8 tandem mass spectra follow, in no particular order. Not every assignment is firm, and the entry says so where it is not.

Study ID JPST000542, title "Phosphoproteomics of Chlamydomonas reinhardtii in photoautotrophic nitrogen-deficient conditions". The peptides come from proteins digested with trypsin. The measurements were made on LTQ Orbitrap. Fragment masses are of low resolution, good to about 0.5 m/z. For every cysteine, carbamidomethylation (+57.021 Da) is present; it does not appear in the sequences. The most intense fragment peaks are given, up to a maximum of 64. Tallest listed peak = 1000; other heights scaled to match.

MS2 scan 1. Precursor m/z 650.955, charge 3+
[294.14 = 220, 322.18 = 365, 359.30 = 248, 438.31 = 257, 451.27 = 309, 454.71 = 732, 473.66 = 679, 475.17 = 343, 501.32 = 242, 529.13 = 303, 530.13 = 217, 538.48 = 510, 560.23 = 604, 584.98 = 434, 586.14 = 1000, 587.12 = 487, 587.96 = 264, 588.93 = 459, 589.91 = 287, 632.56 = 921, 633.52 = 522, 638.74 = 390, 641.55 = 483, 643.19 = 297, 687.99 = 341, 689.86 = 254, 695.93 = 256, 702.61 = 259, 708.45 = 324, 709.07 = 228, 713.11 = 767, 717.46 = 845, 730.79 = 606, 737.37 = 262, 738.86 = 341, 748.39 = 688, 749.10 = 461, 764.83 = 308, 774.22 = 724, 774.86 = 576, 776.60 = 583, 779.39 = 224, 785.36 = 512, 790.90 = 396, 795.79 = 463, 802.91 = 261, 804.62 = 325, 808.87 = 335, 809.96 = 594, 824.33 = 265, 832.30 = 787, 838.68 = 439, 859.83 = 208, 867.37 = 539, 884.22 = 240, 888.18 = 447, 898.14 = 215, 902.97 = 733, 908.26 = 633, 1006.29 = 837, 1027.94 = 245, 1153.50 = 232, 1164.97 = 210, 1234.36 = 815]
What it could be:
- ILGS[Phospho]M[Oxidation]NT[Phospho]ILDIEADAAK	fairly confident, 90%
Elemental formula: C76H133N19O34P2S
Intensity explained: 31%
Annotated peaks: 359.30 = y7 2+, 451.27 = b4, 454.71 = b8-H3PO4 2+, 473.66 = y9 2+, 475.17 = y5, 560.23 = b9 2+, 689.86 = b12-H3PO4 2+, 717.46 = y7, 738.86 = b12 2+, 774.22 = b13 2+, 832.30 = y8, 867.37 = b15 2+, 902.97 = b16 2+, 1006.29 = b8, 1234.36 = b10

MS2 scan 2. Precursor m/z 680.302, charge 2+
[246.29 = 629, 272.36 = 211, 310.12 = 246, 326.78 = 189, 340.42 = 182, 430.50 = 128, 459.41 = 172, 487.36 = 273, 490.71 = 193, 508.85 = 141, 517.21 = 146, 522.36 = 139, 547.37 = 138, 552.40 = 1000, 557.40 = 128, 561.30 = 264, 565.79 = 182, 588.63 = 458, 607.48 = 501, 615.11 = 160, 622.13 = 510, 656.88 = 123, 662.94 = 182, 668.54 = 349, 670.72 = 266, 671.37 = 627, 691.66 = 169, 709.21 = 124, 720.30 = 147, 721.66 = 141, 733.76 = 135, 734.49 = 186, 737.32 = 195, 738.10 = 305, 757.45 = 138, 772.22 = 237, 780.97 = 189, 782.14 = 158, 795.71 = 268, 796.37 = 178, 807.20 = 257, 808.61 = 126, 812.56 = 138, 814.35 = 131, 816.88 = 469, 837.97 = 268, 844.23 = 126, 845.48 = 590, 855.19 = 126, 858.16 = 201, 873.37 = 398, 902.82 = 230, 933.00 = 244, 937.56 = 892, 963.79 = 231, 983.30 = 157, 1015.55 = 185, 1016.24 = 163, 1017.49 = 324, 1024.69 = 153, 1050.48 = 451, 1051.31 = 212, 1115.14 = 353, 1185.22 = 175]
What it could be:
- S[Phospho]AALDSM[Oxidation]TGALAR	fairly confident, 90%
- SAALDS[Phospho]M[Oxidation]TGALAR	doubtful, 5%
Localization is not certain.
Elemental formula: C51H91N16O23PS
Intensity explained: 29%
Annotated peaks for the first candidate: 246.29 = y2, 310.12 = b3, 430.50 = y4, 487.36 = y5, 561.30 = y11 2+, 588.63 = y6, 671.37 = p-H2O 2+, 772.22 = b7, 873.37 = b8, 937.56 = y9, 1050.48 = y10, 1051.31 = y10 13C

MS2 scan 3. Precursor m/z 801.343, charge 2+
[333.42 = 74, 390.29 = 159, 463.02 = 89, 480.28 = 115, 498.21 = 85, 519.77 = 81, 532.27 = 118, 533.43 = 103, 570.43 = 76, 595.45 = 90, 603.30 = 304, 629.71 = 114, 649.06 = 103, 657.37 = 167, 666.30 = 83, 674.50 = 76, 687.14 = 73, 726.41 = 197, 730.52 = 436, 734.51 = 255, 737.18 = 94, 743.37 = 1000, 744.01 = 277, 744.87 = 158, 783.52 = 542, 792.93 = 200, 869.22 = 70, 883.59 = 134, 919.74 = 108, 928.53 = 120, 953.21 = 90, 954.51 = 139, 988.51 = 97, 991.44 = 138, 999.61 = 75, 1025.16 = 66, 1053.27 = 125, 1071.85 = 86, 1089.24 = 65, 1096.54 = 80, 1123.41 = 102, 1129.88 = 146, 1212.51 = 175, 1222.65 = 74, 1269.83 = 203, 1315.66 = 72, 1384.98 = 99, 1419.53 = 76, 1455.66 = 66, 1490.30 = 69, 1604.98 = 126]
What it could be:
- ATGGAGTS[Phospho]TSGAAAAGDAK	tentative, 45%
- ATGGAGTST[Phospho]SGAAAAGDAK	doubtful, 20%
- ATGGAGTSTS[Phospho]GAAAAGDAK	doubtful, 20%
- ATGGAGT[Phospho]STSGAAAAGDAK	doubtful, 15%
Localization is not certain.
Annotated peaks for the first candidate: 333.42 = y3, 390.29 = y4, 498.21 = b7-H2O, 532.27 = y6, 603.30 = y7, 657.37 = y8-NH3, 666.30 = y17-H3PO4 2+ or b8-NH3, 674.50 = y8, 687.14 = y16 2+, 919.74 = y11, 928.53 = b11, 988.51 = y12-H3PO4, 999.61 = b12, 1123.41 = b14-H2O, 1212.51 = b15, 1269.83 = b16, 1315.66 = y15, 1455.66 = b18

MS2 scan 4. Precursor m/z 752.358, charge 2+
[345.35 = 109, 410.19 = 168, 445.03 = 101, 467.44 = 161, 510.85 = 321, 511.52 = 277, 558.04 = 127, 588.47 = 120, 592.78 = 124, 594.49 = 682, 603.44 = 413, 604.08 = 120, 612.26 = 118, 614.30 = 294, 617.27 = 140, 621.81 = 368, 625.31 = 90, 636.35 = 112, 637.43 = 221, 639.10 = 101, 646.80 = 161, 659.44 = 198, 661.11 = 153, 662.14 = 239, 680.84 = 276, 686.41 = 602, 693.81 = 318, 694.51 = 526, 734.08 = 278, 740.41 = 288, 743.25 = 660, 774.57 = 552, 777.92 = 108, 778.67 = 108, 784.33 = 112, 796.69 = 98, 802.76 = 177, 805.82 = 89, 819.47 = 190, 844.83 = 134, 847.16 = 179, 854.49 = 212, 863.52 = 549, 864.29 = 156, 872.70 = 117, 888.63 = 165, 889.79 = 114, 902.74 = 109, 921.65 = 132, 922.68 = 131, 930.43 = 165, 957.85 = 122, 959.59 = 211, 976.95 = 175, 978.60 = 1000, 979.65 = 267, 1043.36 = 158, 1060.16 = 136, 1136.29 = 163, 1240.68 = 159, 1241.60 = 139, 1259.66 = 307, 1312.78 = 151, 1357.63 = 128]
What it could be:
- IS[Phospho]SSAGFDNTVVVK	tentative, 40%
- ISS[Phospho]SAGFDNTVVVK	tentative, 40%
- ISSS[Phospho]AGFDNTVVVK	doubtful, 15%
Localization is not certain.
Annotated peaks for the first candidate: 345.35 = y3, 659.44 = y6, 743.25 = p-H2O 2+, 774.57 = y7, 921.65 = y8, 959.59 = b9, 978.60 = y9, 979.65 = y9 13C, 1043.36 = b10-NH3, 1240.68 = b12-H2O, 1259.66 = b13-H3PO4, 1357.63 = b13

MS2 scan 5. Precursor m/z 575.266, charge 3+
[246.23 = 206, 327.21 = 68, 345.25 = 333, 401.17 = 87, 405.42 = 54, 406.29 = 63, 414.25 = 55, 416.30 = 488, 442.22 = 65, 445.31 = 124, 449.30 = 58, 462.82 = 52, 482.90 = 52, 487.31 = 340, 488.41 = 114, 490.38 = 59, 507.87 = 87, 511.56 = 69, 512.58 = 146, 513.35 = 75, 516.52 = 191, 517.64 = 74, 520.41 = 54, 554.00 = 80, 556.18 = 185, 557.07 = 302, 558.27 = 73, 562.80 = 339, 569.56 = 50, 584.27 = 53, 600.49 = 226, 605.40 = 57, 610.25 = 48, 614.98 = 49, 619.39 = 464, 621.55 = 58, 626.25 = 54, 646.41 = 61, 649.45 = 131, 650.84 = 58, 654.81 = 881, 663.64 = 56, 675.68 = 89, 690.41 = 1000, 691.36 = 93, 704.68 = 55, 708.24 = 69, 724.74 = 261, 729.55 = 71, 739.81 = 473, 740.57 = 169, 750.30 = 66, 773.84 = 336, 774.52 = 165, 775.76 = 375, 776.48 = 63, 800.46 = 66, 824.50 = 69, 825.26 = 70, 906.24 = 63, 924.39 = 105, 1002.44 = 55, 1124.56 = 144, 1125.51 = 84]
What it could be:
- AAS[Phospho]PSTEAEAELAAVAR	leaning, 65%
- AASPST[Phospho]EAEAELAAVAR	doubtful, 20%
- AASPS[Phospho]TEAEAELAAVAR	doubtful, 15%
Localization is not certain.
Annotated peaks for the first candidate: 246.23 = y2, 345.25 = y3, 401.17 = y8 2+, 416.30 = y4, 449.30 = b10-H3PO4 2+, 462.82 = b9 2+, 487.31 = y5, 488.41 = y5 13C, 562.80 = b11 2+, 600.49 = y6, 619.39 = b12 2+, 626.25 = b7-H3PO4, 654.81 = b13 2+, 690.41 = b14 2+, 729.55 = y7, 739.81 = b15 2+, 775.76 = b16 2+, 800.46 = y8, 924.39 = b9, 1124.56 = b11, 1125.51 = b11 13C

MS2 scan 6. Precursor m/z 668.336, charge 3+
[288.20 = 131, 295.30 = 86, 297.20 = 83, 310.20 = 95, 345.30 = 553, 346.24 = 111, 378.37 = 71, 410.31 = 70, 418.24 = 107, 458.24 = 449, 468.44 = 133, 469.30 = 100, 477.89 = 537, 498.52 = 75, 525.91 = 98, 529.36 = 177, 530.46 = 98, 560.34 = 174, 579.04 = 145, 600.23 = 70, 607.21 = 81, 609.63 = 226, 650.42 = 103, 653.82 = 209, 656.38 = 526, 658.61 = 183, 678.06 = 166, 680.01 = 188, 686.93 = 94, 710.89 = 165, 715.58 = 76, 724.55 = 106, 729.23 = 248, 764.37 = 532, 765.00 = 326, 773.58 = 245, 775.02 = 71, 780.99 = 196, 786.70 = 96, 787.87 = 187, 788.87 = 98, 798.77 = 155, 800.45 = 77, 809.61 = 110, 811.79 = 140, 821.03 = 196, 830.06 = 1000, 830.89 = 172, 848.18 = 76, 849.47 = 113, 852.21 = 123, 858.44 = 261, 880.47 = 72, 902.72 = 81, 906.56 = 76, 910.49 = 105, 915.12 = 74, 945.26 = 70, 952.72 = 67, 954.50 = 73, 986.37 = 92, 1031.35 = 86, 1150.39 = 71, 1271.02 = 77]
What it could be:
- S[Phospho]LGTGPGTGGPSPAGVTALGIR	tentative, 60%
- SLGT[Phospho]GPGTGGPSPAGVTALGIR	doubtful, 20%
- none of these	doubtful, 20%
Localization is not certain.
Annotated peaks for the first candidate: 288.20 = y2, 310.20 = a3, 345.30 = y3, 458.24 = y4, 477.89 = y10 2+, 529.36 = y5, 560.34 = b14-H3PO4 2+, 600.23 = b14-H2O 2+, 609.63 = b14 2+, 650.42 = b7, 724.55 = b18-H3PO4 2+, 764.37 = b18-H2O 2+, 773.58 = b18 2+, 780.99 = b19-H3PO4 2+, 786.70 = y8, 809.61 = b20-H3PO4 2+, 821.03 = b19-H2O 2+, 830.06 = b19 2+, 849.47 = b20-H2O 2+, 858.44 = b20 2+, 915.12 = b21 2+, 954.50 = y10

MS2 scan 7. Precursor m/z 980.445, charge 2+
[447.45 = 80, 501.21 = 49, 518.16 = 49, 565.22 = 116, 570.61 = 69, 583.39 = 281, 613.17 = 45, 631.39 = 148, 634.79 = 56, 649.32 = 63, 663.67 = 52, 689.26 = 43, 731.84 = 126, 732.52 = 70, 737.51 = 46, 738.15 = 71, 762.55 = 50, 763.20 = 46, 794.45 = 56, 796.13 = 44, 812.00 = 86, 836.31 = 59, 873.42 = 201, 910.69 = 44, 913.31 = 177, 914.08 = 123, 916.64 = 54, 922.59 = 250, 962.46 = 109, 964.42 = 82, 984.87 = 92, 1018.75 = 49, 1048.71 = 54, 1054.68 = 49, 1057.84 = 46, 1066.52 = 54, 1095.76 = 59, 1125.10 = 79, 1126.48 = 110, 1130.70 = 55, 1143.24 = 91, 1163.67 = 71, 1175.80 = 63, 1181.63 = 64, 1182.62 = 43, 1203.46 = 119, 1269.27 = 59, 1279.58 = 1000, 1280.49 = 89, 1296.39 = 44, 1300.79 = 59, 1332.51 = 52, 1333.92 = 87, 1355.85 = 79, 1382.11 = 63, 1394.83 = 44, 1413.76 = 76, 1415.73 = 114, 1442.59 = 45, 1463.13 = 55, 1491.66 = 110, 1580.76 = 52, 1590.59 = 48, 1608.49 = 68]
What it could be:
- AS[Phospho]LVTEPSS[Phospho]PVTLASGGAR	tentative, 60%
- ASLVT[Phospho]EPSS[Phospho]PVTLASGGAR	doubtful, 25%
- AS[Phospho]LVTEPS[Phospho]SPVTLASGGAR	doubtful, 5%
Localization is not certain.
Annotated peaks for the first candidate: 447.45 = y5, 501.21 = y6-NH3, 518.16 = y6, 583.39 = b6-H3PO4, 631.39 = y7, 732.52 = y8, 1130.70 = b11-H3PO4, 1181.63 = y13-H3PO4, 1279.58 = y13, 1280.49 = y13 13C, 1415.73 = b14-H3PO4, 1442.59 = b13, 1491.66 = y15-H2O

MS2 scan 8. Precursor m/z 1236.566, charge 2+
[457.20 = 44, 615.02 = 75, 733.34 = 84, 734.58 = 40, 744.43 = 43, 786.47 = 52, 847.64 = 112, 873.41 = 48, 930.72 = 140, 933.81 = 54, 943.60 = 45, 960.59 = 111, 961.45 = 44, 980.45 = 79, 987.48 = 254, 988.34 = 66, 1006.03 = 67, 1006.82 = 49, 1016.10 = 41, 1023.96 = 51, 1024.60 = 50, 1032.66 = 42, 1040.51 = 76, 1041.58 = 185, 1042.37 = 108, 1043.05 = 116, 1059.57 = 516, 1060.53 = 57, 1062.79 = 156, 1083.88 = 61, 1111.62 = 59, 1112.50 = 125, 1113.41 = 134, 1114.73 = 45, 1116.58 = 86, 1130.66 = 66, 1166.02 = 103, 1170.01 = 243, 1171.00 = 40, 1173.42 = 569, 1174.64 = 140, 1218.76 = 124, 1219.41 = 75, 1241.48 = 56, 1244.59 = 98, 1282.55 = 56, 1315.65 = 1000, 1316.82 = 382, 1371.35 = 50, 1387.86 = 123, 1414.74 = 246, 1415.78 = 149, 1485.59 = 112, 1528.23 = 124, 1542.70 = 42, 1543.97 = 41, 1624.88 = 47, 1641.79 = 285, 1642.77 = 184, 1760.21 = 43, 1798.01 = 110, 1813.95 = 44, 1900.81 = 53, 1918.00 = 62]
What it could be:
- YSLSGS[Phospho]GVNLVAAGEGGEEASNPVK	tentative, 55%
- YSLS[Phospho]GSGVNLVAAGEGGEEASNPVK	tentative, 40%
Localization is not certain.
Annotated peaks for the first candidate: 457.20 = y4, 733.34 = b8-H3PO4, 744.43 = y7, 847.64 = b9-H3PO4, 873.41 = y8, 930.72 = y9, 960.59 = b10-H3PO4, 961.45 = b10-H3PO4 13C, 987.48 = y10, 988.34 = y10 13C, 1006.03 = y22-H3PO4 2+, 1040.51 = b10-H2O, 1041.58 = b10-NH3, 1059.57 = b11-H3PO4, 1060.53 = b11-H3PO4 13C, 1062.79 = y23-H3PO4 2+, 1111.62 = y23 2+, 1116.58 = y11, 1130.66 = b12-H3PO4, 1173.42 = y12, 1244.59 = y13, 1282.55 = b13-NH3, 1315.65 = y14, 1316.82 = y14 13C, 1387.86 = b15-H3PO4, 1414.74 = y15, 1415.78 = y15 13C, 1485.59 = b15, 1542.70 = b16, 1624.88 = y17-NH3, 1641.79 = y17, 1642.77 = y17 13C, 1798.01 = y19, 1900.81 = a20, 1918.00 = b21-H3PO4